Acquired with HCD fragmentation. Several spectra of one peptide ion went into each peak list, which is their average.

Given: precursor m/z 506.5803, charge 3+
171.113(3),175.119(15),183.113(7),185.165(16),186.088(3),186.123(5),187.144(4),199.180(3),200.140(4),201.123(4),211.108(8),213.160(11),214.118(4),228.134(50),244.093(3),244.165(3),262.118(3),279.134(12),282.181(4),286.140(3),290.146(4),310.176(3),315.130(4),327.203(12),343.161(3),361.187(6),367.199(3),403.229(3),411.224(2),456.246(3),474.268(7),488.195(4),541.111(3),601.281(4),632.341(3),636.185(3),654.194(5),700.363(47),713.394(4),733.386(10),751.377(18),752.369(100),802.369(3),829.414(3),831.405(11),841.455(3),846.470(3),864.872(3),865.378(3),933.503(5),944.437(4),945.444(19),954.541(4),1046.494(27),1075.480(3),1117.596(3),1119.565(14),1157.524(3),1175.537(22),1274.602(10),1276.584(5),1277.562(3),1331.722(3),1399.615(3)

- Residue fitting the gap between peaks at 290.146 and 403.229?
  That is a gap of 113.083, so it matches leucine or isoleucine (L/I) (residue mass 113.084).

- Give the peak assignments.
  * 175.119 = y1
* 200.140 = a2
* 211.108 = b2-NH3
* 228.134 = b2
* 290.146 = y2
* 310.176 = b3-NH3
* 327.203 = b3
* 343.161 = int(NVE)
* 403.229 = y3
* 411.224 = int(PEAL)
* 456.246 = b4
* 474.268 = y4
* 700.363 = y6

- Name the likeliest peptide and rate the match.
  LNVETNM(ox)PEALDR [very strong, 99%]

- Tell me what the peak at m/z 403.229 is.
  The ion observed at m/z 403.229 is y3. It represents the last 3 residues (LDR), charge 1+.